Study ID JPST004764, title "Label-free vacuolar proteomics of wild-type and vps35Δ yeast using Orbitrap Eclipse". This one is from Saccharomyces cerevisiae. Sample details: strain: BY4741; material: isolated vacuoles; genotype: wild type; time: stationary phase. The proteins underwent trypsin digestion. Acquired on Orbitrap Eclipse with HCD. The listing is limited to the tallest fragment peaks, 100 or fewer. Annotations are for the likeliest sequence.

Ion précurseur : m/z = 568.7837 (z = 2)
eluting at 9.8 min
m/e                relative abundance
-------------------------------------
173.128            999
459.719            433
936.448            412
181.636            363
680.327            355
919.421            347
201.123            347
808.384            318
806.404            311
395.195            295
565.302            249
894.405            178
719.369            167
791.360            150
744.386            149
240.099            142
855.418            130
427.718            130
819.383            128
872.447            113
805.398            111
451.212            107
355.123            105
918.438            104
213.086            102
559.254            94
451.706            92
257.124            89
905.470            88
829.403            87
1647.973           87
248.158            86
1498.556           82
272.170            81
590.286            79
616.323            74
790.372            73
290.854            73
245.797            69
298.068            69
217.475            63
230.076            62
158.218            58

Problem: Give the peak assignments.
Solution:
ion	m/z
y2	248.158
y3	395.195
y5	565.302
y6	680.327
y7	808.384
y8	936.448
b2	201.123
y7-CH4SO	744.386
y7-H2O	790.372
y7-NH3	791.360
y8-CH4SO	872.447
y8-H2O	918.438
y8-NH3	919.421
y8-H2O++	459.719
a2	173.128
int. QQ	257.124

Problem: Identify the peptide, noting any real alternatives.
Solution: TVQQDGIM[+15.9949]TK, probability 99%